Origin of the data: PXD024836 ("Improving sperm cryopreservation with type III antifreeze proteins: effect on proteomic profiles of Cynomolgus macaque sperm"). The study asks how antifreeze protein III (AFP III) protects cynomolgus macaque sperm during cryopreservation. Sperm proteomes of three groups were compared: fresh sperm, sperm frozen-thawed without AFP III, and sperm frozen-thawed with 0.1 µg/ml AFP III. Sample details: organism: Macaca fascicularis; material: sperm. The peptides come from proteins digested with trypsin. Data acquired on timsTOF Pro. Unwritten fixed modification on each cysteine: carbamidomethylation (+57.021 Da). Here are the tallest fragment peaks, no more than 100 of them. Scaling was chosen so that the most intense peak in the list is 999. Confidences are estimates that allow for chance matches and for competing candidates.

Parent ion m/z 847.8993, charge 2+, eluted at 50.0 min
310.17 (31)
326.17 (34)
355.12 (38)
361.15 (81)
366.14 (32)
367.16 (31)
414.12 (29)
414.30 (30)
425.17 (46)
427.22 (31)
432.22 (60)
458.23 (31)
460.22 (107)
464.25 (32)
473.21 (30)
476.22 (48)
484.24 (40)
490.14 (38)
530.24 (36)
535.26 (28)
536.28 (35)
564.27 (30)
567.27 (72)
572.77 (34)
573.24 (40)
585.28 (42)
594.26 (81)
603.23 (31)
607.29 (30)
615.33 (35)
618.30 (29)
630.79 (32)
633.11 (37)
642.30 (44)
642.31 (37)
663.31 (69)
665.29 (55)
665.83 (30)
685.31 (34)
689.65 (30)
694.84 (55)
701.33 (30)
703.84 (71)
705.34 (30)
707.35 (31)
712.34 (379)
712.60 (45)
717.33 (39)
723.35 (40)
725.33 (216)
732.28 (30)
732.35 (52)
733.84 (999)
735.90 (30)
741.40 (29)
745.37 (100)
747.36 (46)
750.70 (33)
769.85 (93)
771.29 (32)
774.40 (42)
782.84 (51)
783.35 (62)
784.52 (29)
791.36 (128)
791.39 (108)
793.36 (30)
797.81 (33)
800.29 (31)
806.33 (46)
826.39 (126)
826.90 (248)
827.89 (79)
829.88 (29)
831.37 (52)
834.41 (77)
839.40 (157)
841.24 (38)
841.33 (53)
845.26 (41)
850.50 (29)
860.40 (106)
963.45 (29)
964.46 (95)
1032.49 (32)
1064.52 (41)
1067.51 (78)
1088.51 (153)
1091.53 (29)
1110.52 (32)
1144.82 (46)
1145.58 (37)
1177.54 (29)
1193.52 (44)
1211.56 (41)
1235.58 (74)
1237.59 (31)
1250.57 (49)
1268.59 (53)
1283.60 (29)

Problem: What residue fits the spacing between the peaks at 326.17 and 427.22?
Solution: Delta = 101.05; match: threonine (T) (residue mass 101.05).

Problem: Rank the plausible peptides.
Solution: LDPTGTFEK(+43.01)EMIDR (probable, 90%)

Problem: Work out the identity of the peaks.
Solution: 326.17 b3+, 427.22 b4+, 484.24 b5+, 567.27 b6-H2O+, 585.28 b6+, 663.31 y5+, 685.31 y11++, 725.33 y12-NH3++, 732.35 b7+, 733.84 y12++, 782.84 y13-NH3++, 783.35 y13-NH3++ iso1, 791.36 y13++, 834.41 y6+, 963.45 y7+, 1032.49 b9+, 1110.52 y8+, 1211.56 y9+, 1250.57 y10-H2O+, 1268.59 y10+

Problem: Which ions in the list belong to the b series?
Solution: b3, b4, b5, b6, b7 and b9.

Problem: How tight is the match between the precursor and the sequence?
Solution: The calculated m/z equals 847.9063; accordingly, the error equals -8.3 ppm.

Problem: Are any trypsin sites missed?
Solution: No missed cleavages.

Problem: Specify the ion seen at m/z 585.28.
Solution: m/z 585.28 represents b6+, namely the first 6 residues (LDPTGT), charge 1+.